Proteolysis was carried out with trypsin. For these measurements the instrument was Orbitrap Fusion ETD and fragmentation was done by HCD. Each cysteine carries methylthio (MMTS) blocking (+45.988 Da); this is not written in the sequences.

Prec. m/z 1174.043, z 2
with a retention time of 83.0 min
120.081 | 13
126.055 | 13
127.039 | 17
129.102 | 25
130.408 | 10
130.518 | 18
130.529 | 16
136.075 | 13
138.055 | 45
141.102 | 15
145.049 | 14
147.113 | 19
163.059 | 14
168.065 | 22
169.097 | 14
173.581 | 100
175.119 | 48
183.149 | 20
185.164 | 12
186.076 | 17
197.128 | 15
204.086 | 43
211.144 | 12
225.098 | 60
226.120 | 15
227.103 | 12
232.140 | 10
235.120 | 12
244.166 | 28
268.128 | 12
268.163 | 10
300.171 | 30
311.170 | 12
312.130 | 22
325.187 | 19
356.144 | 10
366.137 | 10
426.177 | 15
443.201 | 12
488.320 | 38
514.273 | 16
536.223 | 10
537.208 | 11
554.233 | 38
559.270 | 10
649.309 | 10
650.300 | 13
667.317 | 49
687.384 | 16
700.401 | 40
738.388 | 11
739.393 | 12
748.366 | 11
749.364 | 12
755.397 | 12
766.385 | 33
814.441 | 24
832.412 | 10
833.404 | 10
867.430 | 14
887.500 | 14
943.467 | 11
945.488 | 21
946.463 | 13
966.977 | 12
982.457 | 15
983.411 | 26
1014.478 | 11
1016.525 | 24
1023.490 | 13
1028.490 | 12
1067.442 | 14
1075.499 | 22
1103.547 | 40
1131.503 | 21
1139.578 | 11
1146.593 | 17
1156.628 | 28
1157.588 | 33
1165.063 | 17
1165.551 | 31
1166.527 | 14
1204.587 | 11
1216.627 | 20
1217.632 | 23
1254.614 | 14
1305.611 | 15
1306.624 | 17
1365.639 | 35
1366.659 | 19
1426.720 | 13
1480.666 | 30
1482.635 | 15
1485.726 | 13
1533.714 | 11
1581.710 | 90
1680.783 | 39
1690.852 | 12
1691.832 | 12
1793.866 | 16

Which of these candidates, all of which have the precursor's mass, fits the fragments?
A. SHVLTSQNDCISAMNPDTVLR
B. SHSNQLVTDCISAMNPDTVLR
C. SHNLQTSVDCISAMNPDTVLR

It's B: SHSNQLVTDCISAMNPDTVLR.

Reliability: 0.99
Identified fragments: 1581.710 y14, 225.098 b2, 667.317 b6, 175.119 y1, 700.401 y6, 1103.547 y10, 1680.783 y15, 488.320 y4, 554.233 b5, 1365.639 y12, 766.385 b7, 1165.551 precursor-NH3++, 1480.666 y13, 1016.525 y9, 814.441 y7, 1217.632 y11 isotope, 312.130 b3, 945.488 y8, 1216.627 y11, 1165.063 precursor-H2O++, 1793.866 y16, 982.457 b9, 426.177 b4, 867.430 b8, 650.300 b6-NH3, 749.364 b7-NH3, 748.366 b7-H2O, 537.208 b5-NH3, 738.388 a7, 649.309 b6-H2O, 536.223 b5-H2O